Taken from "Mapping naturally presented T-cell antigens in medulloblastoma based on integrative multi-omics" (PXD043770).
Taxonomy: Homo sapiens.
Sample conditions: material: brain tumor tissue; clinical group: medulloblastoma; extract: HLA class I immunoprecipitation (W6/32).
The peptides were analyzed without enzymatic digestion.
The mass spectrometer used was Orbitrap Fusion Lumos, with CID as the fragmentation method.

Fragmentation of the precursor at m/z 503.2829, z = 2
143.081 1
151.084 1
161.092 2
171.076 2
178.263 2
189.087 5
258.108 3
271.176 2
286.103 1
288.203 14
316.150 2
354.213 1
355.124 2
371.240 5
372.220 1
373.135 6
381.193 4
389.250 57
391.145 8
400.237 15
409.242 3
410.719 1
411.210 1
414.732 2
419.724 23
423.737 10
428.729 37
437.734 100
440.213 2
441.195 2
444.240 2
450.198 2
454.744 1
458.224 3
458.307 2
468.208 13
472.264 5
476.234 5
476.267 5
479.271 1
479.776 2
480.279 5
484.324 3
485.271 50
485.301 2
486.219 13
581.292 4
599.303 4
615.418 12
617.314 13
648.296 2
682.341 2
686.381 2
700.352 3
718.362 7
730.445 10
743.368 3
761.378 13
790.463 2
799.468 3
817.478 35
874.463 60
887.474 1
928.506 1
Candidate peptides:
1. STSDIITRI - 99%
Mass error: +1.0 ppm; Matched intensity: 70%; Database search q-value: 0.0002
Fragment matches:
* 437.734 = b8²⁺
* 874.463 = b8
* 389.250 = y3
* 428.729 = b8-H2O²⁺
* 817.478 = y7
* 400.237 = y7-H2O²⁺
* 288.203 = y2
* 486.219 = b5-H2O
* 617.314 = b6
* 615.418 = y5
* 730.445 = y6
* 391.145 = b4
* 718.362 = b7
* 373.135 = b4-H2O
* 189.087 = b2
* 371.240 = y3-H2O
* 599.303 = b6-H2O
* 700.352 = b7-H2O
* 258.108 = b3-H2O
* 409.242 = y7²⁺
* 484.324 = y4-H2O
* 799.468 = y7-H2O
* 271.176 = y2-NH3
* 161.092 = a2
* 316.150 = internal-SDI
* 171.076 = b2-H2O
* 372.220 = y3-NH3